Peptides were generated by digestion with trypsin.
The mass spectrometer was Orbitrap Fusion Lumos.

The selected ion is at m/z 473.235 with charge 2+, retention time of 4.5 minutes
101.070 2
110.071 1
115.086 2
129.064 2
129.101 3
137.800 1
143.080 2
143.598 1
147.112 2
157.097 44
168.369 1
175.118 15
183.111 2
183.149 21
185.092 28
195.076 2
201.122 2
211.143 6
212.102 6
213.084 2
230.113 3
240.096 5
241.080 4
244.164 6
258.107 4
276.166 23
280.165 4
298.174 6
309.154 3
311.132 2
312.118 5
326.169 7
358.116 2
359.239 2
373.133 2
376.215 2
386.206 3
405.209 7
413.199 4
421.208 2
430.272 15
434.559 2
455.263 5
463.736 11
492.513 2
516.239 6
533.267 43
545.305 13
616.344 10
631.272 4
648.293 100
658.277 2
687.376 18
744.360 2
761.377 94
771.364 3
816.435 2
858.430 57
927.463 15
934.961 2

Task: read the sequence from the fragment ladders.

Precursor m/z 473.235, charge 2+, neutral mass 944.455 Da.

From a start of water plus a proton (19.018), the y ions read from the C-terminal end:
y1 175.118: +156.100 = R
y2 276.166: +101.048 = T
y3 405.209: +129.043 = E
y4 533.267: +128.058 = Q
y5 648.293: +115.026 = D
y6 761.377: +113.084 = L/I
y7 858.430: +97.053 = P
Remaining mass between the last y ion and MH+: 87.03 = S

Stepping through the b ions from the N-terminus, beginning from a proton (1.007):
b2 185.092: +184.085 = perhaps P + S (order unknown)
b3 298.174: +113.082 = L/I
b4 413.199: +115.025 = D

The peptide SPLDQETR is the match, with a theoretical mass of 944.456 Da. The mass differences alone cannot distinguish L from I.

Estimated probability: 99%
Labelled peaks: 175.118 y1, 276.166 y2, 405.209 y3, 533.267 y4, 648.293 y5, 761.377 y6, 858.430 y7, 185.092 b2, 298.174 b3, 413.199 b4, 516.239 y4-NH3, 631.272 y5-NH3, 421.208 y7-NH3^2+, 280.165 b3-H2O, 157.097 a2, 183.149 int(PL-CO), 211.143 int(PL), 230.113 int(QE-CO), 240.096 int(QE-H2O), 258.107 int(QE), 326.169 int(PLD), 373.133 int(DQE), 101.070 imm Q